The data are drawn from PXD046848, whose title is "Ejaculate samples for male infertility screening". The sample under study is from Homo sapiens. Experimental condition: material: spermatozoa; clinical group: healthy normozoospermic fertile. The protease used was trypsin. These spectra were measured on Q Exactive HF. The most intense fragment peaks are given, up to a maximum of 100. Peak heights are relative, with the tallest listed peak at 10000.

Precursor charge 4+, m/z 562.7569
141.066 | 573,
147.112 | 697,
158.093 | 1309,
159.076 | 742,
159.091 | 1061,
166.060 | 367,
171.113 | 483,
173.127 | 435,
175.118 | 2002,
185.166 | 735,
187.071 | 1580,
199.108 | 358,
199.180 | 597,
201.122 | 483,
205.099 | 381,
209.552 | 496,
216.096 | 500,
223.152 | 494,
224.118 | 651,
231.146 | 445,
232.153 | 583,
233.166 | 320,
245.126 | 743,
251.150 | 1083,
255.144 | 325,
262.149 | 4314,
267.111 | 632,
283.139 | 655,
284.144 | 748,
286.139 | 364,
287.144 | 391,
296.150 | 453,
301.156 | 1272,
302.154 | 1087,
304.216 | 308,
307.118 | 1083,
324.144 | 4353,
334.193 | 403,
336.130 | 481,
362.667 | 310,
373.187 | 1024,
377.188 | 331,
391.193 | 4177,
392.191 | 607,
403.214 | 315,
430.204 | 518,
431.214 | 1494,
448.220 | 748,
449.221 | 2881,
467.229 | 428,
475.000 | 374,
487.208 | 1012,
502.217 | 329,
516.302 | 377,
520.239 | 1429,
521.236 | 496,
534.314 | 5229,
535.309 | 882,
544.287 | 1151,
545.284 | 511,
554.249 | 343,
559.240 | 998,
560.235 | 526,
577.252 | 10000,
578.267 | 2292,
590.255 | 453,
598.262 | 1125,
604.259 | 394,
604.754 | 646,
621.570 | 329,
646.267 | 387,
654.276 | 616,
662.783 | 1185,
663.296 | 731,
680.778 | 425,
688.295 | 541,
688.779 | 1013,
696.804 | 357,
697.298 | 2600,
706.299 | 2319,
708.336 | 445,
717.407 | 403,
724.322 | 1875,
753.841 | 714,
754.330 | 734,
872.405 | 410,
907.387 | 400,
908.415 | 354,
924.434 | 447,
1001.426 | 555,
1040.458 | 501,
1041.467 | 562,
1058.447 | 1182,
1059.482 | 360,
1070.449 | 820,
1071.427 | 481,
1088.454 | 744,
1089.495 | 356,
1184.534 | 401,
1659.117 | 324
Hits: {"WHYNEQSLHESLFGEESR": "99%"}
Mods: none
Monoisotopic mass: 2246.9981 Da
Precursor error: +0.2 ppm
Share of listed intensity explained: 55%
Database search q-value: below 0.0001
Protein match: Armadillo repeat-containing protein 12 (ARMC12, Q5T9G4)
Position in protein: 272-289
Observed mass: 2246.998 Da
Assigned peaks: 175.118 y(1) +R; 262.149 y(2) +S; 391.193 y(3) +E; 520.239 y(4) +E; 577.252 y(5) +G; 724.322 y(6) +F; 362.667 y(6)(2+); 924.434 y(8) +SL; 324.144 b(2) +WH; 487.208 b(3) +Y; 1058.447 b(8); 598.262 b(9)(2+) +H; 662.783 b(10)(2+) +E; 706.299 b(11)(2+) +S; 158.093 y(1)-17; 245.126 y(2)-17; 373.187 y(3)-18; 502.217 y(4)-18; 559.240 y(5)-18; 560.235 y(5)-17; 872.405 y(15)-18(2+); 1040.458 b(8)-18; 654.276 b(10)-17(2+); 697.298 b(11)-18(2+); 753.841 b(12)-18(2+); 754.330 b(12)-17(2+); 296.150 a(2); 159.076 internal-GE-28; 173.127 internal-SL-28; 187.071 internal-GE; 201.122 internal-SL; 216.096 internal-QS; 223.152 internal-LH-28; 251.150 internal-LH; 159.091 W immonium; 1041.467 b(8)-18+i